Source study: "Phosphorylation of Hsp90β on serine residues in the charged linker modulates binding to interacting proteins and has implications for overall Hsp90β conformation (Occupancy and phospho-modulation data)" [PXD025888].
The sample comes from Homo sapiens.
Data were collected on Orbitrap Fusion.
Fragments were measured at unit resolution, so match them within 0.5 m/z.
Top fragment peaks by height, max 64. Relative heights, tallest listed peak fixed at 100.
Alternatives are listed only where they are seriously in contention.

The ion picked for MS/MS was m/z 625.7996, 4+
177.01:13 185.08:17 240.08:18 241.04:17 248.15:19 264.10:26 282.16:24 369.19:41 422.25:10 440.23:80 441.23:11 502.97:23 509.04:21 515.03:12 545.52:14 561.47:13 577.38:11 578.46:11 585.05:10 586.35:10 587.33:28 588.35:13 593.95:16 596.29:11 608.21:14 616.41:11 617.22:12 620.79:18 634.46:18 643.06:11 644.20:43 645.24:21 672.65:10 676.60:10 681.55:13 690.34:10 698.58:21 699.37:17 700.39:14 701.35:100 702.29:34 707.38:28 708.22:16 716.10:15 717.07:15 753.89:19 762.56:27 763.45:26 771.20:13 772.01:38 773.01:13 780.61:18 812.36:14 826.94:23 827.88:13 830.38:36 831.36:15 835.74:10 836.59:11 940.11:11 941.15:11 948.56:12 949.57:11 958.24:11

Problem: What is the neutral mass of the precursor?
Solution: By the relation M = (m/z − 1.00728) × 4, M is 2499.169 Da.

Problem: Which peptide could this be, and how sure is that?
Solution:
1) EK[Label:13C(6)15N(2)]ENSK[Label:13C(6)15N(2)]R[Label:13C(6)15N(4)]EEEEQQEGGFASPR[Label:13C(6)15N(4)] (0.99)

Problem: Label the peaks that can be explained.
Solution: y7 (701.35); y4 (440.23); y6 (644.20); y3 (369.19); b12(2+) (772.01); y8 (830.38); y7 13C (702.29); y5 (587.33); y2 (282.16); y6 13C (645.24); b2-H2O (248.15); b10-H2O(2+) (634.46); y1 (185.08); y8 13C (831.36); y8-H2O (812.36); y11(2+) (608.21); y5 13C (588.35); y4 13C (441.23); b5 (596.29); y4-H2O (422.25)

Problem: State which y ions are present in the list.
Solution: y1, y2, y3, y4, y5, y6, y7, y8 and y11.

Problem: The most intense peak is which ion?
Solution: m/z 701.35 is identified as y7, representing the last 7 residues (GGFASPR), charge 1+.

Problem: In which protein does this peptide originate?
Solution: E3 ubiquitin-protein ligase UHRF1 (UHRF1, Q96T88), residues 621 to 641.

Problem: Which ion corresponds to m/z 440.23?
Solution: The ion y4 accounts for m/z 440.23: the last 4 residues (ASPR), charge 1+.